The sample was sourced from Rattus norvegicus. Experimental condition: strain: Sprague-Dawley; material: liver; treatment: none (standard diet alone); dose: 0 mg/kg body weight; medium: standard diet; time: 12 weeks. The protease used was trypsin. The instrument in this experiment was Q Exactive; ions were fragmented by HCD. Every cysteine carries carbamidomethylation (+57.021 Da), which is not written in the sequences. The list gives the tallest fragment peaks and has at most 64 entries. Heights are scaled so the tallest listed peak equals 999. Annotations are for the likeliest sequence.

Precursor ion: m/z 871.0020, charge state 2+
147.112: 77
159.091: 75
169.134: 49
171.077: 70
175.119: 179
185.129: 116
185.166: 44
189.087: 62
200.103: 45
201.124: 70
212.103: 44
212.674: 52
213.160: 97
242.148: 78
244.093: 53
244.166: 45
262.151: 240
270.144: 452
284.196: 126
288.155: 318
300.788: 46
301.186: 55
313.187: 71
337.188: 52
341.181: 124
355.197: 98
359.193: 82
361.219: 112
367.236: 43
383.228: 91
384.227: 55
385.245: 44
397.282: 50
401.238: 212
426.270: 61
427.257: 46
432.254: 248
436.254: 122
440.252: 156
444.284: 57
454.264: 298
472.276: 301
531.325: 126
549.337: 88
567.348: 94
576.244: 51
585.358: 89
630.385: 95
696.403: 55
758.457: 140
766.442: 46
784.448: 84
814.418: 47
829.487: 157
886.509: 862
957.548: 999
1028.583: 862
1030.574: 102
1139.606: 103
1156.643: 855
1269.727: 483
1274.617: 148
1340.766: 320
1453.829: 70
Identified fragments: {"y1": 175.119, "y2": 262.151, "y3": 361.219, "y4": 432.254, "y5": 531.325, "y7": 758.457, "y8": 829.487, "y9": 886.509, "y10": 957.548, "y11": 1028.583, "y12": 1156.643, "y13": 1269.727, "y14": 1340.766, "b2": 189.087, "b3": 288.155, "b4": 401.238, "b5": 472.276, "b6": 585.358, "b8": 784.448, "y12-NH3": 1139.606, "b2-H2O": 171.077, "b3-H2O": 270.144, "b4-H2O": 383.228, "b5-H2O": 454.264, "b6-H2O": 567.348, "b8-H2O": 766.442, "a5": 444.284, "int(LA)": 185.129, "int(VL-CO)": 185.166, "int(QA)": 200.103, "int(TV)": 201.124, "int(VL)": 213.160, "int(LQ)": 242.148, "int(VLA)": 284.196, "int(ALQ)": 313.187, "int(ALQA)": 384.227, "int(TVLA)": 385.245, "int(VLAL)": 397.282, "int(LALQ)": 426.270}
Best match: STVLALQAAGAQVVAVSR
Confidence: 0.99
Formula: C75H133N23O24
Calculated monoisotopic mass: 1739.9894 Da
Mass error: +0.0 ppm
Intensity explained: 82%
Bonds covered: 15 of 17
Order not shown by the fragments: S1-T2, Q12-V13